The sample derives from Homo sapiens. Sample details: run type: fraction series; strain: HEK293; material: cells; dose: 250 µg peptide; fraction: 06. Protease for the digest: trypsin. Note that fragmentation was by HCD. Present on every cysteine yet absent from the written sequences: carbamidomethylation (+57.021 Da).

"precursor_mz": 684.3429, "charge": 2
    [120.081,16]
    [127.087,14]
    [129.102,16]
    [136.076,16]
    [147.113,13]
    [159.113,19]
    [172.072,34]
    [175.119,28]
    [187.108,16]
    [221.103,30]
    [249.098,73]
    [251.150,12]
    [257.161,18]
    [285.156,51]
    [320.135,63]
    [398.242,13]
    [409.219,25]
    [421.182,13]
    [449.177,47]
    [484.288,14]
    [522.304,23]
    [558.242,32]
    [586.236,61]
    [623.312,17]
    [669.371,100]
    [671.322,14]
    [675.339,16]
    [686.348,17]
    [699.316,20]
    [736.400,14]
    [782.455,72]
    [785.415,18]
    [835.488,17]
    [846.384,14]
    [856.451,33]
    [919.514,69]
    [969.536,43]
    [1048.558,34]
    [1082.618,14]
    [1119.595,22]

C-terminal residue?
Arginine, written R.

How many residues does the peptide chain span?
Number of residues: 11.

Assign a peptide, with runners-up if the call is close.
(-17.03)-QHAEHIFLSFR (0.99)

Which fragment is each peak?
y1	175.119
y3	409.219
y4	522.304
y5	669.371
y6	782.455
y7	919.514
y8	1048.558
y9	1119.595
b2	249.098
b3	320.135
b4	449.177
b5	586.236
b6	699.316
b7	846.384
a2	221.103
a4	421.182
a5	558.242
a6	671.322
p-H2O(2+)	675.339
int. HI	251.150
immonium F	120.081

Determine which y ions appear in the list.
y1, y3, y4, y5, y6, y7, y8 and y9.

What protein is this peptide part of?
Exportin-4 (XPO4, Q9C0E2), residues 35 to 45.

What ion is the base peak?
Assignment for m/z 669.371: y5, i.e. the last 5 residues (FLSFR), charge 1+.